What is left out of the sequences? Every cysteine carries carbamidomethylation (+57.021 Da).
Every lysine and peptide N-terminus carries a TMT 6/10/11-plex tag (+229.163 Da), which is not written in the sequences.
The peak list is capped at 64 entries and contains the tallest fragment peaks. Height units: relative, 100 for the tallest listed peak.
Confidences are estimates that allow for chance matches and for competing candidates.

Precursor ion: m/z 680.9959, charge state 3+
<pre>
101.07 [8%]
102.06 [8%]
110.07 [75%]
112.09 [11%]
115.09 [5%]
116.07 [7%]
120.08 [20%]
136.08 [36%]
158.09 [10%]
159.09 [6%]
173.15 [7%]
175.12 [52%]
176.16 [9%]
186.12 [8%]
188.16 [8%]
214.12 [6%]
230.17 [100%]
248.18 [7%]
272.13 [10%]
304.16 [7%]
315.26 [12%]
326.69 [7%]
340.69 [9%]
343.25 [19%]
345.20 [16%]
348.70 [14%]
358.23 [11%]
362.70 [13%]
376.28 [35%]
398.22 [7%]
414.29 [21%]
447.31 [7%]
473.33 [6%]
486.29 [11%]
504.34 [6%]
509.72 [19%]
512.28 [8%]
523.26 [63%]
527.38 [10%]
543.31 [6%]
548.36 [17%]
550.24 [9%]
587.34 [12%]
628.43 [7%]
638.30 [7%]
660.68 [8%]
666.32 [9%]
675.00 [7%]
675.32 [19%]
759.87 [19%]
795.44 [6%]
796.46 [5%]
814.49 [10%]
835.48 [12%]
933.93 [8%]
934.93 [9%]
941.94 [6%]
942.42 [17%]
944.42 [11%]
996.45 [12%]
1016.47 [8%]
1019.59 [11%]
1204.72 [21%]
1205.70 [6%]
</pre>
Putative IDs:
#1 QQTHALDVMQDSFNR, carrying a sodium ion in place of a proton (+21.982 Da) at an undetermined site	very likely, 90%
From protein: Clusterin (CLU, P25473)
Protein positions: 168-182
Protein's organism: Canis lupus
Neutral mass: 2039.966 Da
Marked peaks:
175.12: y_1
523.26: y_4
638.30: y_5
996.45: y_8
358.23: b_1
486.29: b_2
587.34: b_3
362.70: b_4++
795.44: b_5
398.22: b_5++
759.87: b_11++
933.93: b_14++
158.09: y_1-NH3
272.13: y_2-NH3
675.00: precursor-H2O+++
675.32: precursor-NH3+++
101.07: imm. Q
110.07: imm. H
112.09: imm. R-NH3
120.08: imm. F
230.17: intact tag

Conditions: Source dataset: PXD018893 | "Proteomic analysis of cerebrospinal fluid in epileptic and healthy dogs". The sample analysed here came from Canis lupus familiaris. Cerebrospinal fluid proteomes of healthy dogs, dogs with idiopathic epilepsy with or without antiepileptic medication, and dogs with seizures due to structural brain abnormalities were compared. Individual samples were TMT-labelled and multiplexed with a pooled internal standard. Experimental condition: material: cerebrospinal fluid. Digestion was done with trypsin. Mass spectrometer used: Q Exactive Plus.